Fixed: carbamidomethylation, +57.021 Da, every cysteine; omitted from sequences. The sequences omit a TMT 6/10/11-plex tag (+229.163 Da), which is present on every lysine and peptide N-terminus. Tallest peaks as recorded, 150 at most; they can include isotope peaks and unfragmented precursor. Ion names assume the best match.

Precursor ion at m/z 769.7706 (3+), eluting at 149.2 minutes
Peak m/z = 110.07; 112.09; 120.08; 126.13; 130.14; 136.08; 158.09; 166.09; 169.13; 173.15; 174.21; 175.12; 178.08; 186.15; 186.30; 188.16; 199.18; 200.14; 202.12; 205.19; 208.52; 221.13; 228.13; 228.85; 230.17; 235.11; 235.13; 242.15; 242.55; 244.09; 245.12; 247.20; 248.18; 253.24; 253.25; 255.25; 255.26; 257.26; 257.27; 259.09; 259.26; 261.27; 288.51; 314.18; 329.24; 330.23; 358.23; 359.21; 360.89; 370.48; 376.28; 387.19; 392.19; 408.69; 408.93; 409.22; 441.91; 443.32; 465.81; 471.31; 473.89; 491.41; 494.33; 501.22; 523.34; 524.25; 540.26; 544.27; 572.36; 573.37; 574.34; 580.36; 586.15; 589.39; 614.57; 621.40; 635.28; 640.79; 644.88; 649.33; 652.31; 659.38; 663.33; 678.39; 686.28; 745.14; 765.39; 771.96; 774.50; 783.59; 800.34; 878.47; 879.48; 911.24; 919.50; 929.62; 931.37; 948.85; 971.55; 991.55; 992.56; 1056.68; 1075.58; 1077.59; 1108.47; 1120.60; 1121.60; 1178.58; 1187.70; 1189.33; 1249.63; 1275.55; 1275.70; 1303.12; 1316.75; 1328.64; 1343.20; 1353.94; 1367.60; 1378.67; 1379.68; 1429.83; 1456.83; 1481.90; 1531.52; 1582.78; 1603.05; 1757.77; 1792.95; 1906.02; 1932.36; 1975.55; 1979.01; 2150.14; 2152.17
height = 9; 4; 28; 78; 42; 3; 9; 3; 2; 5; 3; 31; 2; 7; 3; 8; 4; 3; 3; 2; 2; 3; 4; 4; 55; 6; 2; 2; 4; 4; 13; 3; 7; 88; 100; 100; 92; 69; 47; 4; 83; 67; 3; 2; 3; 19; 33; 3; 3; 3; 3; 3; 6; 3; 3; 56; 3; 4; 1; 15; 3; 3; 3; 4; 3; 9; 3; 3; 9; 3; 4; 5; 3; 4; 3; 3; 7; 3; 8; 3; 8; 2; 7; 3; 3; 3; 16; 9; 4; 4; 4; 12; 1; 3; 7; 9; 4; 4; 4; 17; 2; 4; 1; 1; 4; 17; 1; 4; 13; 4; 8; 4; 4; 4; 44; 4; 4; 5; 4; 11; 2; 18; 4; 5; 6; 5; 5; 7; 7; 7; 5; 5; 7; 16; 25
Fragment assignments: 175.12 [y1], 409.22 [y3], 524.25 [y4], 652.31 [y5], 765.39 [y6], 878.47 [y7], 991.55 [y8], 1120.60 [y9], 1249.63 [y10], 1378.67 [y11], 358.23 [b1], 471.31 [b2], 572.36 [b3], 929.62 [b4], 1187.70 [b6], 1316.75 [b7], 1429.83 [b8], 771.96 [b9^2], 158.09 [y1-NH3], 245.12 [y2-NH3], 392.19 [y3-NH3], 635.28 [y5-NH3], 330.23 [a1], 443.32 [a2], 501.22 [internal EEEL], 112.09 [imm R-NH3], 120.08 [imm F], 230.17 [intact tag], 126.13 [reporter ion], 130.14 [reporter ion], 573.37 [b3 13C], 879.48 [y7 13C], 992.56 [y8 13C], 1121.60 [y9 13C], 1379.68 [y11 13C]
What it could be:
- QLTKEEELLLQDFSR (confidence 99%)
PTMs: only the fixed ones
Calculated monoisotopic mass: 2306.2888 Da
Matched intensity: 37%
Organism: Mytilus galloprovincialis
Precursor neutral mass: 2306.290 Da
Residues whose order the peaks leave open: F13-S14

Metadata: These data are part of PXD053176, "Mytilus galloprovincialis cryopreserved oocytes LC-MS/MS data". Organism of origin: Mytilus galloprovincialis. Sample details: material: oocytes; multiplexed conditions: seawater control, DMSO 1.5 M, ethylene glycol 1.5 M, each cryoprotectant with flash freezing or monitored slow freezing; fraction: 5. Peptides were produced with trypsin as the protease. Acquired on LTQ Orbitrap Elite.